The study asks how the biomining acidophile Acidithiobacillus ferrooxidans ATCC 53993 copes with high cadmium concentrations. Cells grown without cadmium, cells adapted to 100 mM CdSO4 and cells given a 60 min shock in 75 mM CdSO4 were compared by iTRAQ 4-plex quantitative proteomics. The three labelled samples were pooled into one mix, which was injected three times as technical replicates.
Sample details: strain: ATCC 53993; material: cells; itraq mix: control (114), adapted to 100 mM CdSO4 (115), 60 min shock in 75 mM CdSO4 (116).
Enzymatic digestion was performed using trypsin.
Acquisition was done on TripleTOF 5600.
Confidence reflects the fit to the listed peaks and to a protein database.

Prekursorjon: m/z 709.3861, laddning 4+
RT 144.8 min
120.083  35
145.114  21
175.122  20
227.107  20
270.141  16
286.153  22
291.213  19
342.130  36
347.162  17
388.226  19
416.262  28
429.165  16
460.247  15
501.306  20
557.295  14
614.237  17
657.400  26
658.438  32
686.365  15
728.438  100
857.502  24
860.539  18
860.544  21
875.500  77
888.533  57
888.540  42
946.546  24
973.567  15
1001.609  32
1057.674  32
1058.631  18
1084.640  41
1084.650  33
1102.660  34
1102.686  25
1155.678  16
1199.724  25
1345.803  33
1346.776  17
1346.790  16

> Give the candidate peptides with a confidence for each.
(+144.10)-AGLK(+144.10)TEITPFPEDSNAFAQLLQR
Estimated probability: 99%

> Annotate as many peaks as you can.
y1 +R at 175.122; y3 +LQ at 416.262; y5 +QL at 657.400; y6 +A at 728.438; y7 +F at 875.500; y8 +A at 946.546; b4 at 658.438; b6 +TE at 888.540; b7 +I at 1001.609; b7(2+) at 501.306; b8 +T at 1102.660; b9 +P at 1199.724; b10 +F at 1346.790; y2-NH3 at 286.153; b8-H2O at 1084.650; a6 at 860.539; internal PED at 342.130; internal PEDSNA at 614.237; immonium F at 120.083

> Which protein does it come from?
Uncharacterized protein (DN052_04130, A0A2W1KSP2), residues 21 to 43.

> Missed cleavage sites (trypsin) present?
Count: 1. Location: after K4.

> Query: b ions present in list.
b4, b6, b7, b8, b9 and b10.